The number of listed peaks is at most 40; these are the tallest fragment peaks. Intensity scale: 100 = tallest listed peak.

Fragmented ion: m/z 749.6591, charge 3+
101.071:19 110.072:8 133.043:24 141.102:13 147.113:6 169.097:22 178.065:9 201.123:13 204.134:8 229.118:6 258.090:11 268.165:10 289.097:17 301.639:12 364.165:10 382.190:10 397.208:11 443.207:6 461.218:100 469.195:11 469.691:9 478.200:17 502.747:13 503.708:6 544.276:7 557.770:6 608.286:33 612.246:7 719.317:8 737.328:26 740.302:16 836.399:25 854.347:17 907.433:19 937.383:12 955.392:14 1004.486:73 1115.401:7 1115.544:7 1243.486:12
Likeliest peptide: MLHDDQNTC(+57.02)QPAVEFPC(+57.02)GK (0.99)
Modified residues: carbamidomethylation on C9 and carbamidomethylation on C17; Elemental formula: C93H143N27O32S3; Precursor error: +0.0 ppm; Matched intensity: 94%; Bonds covered: 14 of 18; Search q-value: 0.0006; Specificity: one end was not made by the enzyme; Order taken from the database: M1-H3, C9-Q10
Assignments: 101.071 is immonium Q, 110.072 is immonium H, 133.043 is immonium C(cam), 141.102 is int. PA-CO, 147.113 is y1, 169.097 is int. PA, 201.123 is int. VE-CO, 204.134 is y2, 229.118 is int. VE, 258.090 is int. PC(+57.02), 268.165 is int. PAV, 289.097 is int. C(+57.02)Q, 364.165 is y3, 382.190 is b3, 397.208 is int. PAVE, 443.207 is y4-H2O, 461.218 is y4, 469.195 is b8-H2O²⁺, 469.691 is b8-NH3²⁺, 478.200 is b8²⁺, 502.747 is y9²⁺, 544.276 is int. PAVEF, 557.770 is y10-H2O²⁺, 608.286 is y5, 612.246 is b5, 719.317 is y6-H2O, 737.328 is y6, 740.302 is b6, 836.399 is y7, 854.347 is b7, 907.433 is y8, 937.383 is b8-H2O, 955.392 is b8, 1004.486 is y9, 1243.486 is b10

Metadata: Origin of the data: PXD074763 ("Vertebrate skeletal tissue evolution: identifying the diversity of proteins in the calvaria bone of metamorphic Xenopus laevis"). This one is from Xenopus laevis. Cleaved with trypsin. Spectra were acquired by HCD fragmentation; the instrument was Q Exactive HF-X.